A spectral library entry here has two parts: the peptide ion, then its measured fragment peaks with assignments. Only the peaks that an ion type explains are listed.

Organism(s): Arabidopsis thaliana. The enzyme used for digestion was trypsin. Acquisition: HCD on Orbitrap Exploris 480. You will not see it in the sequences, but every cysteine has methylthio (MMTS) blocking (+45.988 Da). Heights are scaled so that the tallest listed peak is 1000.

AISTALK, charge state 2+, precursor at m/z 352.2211
129.103:117 y1-H2O,
130.087:47 y1-NH3,
147.113:159 y1,
157.134:1000 a2,
171.077:68 int(ST-H2O),
185.129:133 b2,
189.088:32 int(ST),
201.124:13 int(IS),
242.114:286 int(STA-H2O),
242.188:18 y2-H2O,
260.125:198 int(STA),
260.198:148 y2,
331.235:94 y3,
345.214:56 a4,
355.198:21 b4-H2O,
373.209:46 b4,
432.285:57 y4,
501.305:40 y5-H2O,
519.315:684 y5,
632.400:48 y6
Estimated confidence: 0.99

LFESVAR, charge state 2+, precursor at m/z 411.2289
120.081:644 immonium F,
175.120:146 y1,
229.130:72 y2-NH3,
233.165:464 a2,
246.157:49 y2,
249.124:43 int(FE-CO),
261.160:93 b2,
277.120:30 int(FE),
345.226:52 y3,
432.258:369 y4,
543.291:119 y5-H2O,
561.300:1000 y5,
690.361:25 y6-H2O,
708.369:499 y6
Estimated confidence: 0.99

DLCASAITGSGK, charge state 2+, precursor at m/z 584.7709
129.103:90 y1-H2O,
147.113:42 y1,
193.047:52 int(CA-CO),
201.124:1000 a2,
204.135:41 y2,
221.042:46 int(CA),
229.119:410 b2,
291.167:55 y3,
348.189:141 y4,
378.116:103 b3,
379.113:39 int(CASA),
449.237:266 y5,
562.321:134 y6,
633.358:134 y7,
702.378:26 y8-H2O,
720.390:351 y8,
791.428:218 y9,
922.414:32 y10-H2O,
940.425:375 y10
Estimated confidence: 0.99